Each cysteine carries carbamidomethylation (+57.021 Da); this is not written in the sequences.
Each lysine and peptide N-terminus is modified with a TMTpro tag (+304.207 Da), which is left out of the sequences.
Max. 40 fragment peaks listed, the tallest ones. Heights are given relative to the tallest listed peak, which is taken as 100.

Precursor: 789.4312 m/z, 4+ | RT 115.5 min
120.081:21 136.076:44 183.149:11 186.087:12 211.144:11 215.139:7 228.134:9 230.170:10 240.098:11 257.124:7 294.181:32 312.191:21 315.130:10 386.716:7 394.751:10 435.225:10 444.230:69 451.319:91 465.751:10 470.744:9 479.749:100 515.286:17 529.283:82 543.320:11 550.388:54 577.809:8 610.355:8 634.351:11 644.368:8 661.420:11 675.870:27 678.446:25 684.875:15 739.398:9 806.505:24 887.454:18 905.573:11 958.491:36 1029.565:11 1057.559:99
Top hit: THTQDAVPLTLGQEFSGYVQQVK, probability 99%
Theoretical neutral mass: 3153.6956 Da | Precursor error: +0.0 ppm | Share of listed intensity explained: 93% | Backbone bonds with an ion: 14 of 22 | Source protein: Fumarate hydratase, mitochondrial (FH, P07954) | Protein positions: 234-256 | Taxon: Homo sapiens | Order not fixed by the main ion series: T1-H2, L11-Y18
Marked peaks: b6^2 at 479.75; b7 at 1057.56; y1 at 451.32; b7^2 at 529.28; b5^2 at 444.23; y2 at 550.39; Imm-Y at 136.08; b6 at 958.49; internal PLT-H2O at 294.18; b10-H2O^2 at 675.87; y3 at 678.45; y4 at 806.51; internal PLT at 312.19; Imm-F at 120.08; b5 at 887.45; b10^2 at 684.88; internal GQ at 186.09; b9^2 at 634.35; y3-NH3 at 661.42; internal PL at 211.14; a7 at 1029.57; b2 at 543.32; y5 at 905.57; internal PL-CO at 183.15; b5-H2O^2 at 435.23; internal QDA at 315.13; internal VQ at 228.13; b6-H2O^2 at 470.74; b8^2 at 577.81; b3 at 644.37; internal PLTLGQ at 610.36; internal LT at 215.14; internal QQ at 257.12; b4^2 at 386.72

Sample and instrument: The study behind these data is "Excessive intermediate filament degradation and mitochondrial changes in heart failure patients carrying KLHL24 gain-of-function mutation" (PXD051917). In terms of species, the sample is from Homo sapiens. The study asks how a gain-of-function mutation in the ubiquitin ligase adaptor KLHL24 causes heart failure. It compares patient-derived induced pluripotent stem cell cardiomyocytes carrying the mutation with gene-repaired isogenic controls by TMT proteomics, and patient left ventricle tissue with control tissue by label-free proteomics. Proteins were cut into peptides with trypsin. Which instrument and fragmentation? Orbitrap Exploris 480 and HCD.